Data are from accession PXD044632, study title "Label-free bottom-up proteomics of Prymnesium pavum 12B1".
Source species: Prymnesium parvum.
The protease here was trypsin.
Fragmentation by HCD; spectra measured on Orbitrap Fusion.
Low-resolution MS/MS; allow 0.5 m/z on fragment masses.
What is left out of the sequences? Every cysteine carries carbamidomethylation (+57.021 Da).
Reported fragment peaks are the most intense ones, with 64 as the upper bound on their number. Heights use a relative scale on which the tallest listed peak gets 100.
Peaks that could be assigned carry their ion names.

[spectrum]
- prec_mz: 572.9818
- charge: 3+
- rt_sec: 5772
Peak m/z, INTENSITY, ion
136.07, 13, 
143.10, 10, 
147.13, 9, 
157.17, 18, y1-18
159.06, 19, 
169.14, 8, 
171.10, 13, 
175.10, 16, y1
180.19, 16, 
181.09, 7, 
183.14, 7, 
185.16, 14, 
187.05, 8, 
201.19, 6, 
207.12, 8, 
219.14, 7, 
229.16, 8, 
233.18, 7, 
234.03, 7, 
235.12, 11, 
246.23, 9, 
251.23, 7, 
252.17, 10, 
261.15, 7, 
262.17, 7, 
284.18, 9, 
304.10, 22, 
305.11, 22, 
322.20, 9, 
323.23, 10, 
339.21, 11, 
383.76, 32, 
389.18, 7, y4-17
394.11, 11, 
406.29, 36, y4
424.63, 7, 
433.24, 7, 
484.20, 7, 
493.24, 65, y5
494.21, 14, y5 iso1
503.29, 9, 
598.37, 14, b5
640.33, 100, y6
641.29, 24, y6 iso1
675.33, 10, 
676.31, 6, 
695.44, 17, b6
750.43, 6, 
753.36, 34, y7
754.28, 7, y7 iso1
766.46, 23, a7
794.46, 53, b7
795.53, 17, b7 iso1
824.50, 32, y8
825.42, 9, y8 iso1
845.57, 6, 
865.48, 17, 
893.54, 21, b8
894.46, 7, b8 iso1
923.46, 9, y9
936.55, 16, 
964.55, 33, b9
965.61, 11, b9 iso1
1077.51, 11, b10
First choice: VNLRDPVVALFSGSSR
ID confidence: 0.99
Next best: none in contention
Modifications: none; Calculated monoisotopic mass: 1715.9319 Da; Error: -4.8 ppm; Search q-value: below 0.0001; Protein: NADPH-dependent FMN reductase-like domain-containing protein (AB1Y20_005641, A0AB34J3X6); Residues: 3-18; Taxon: Prymnesium parvum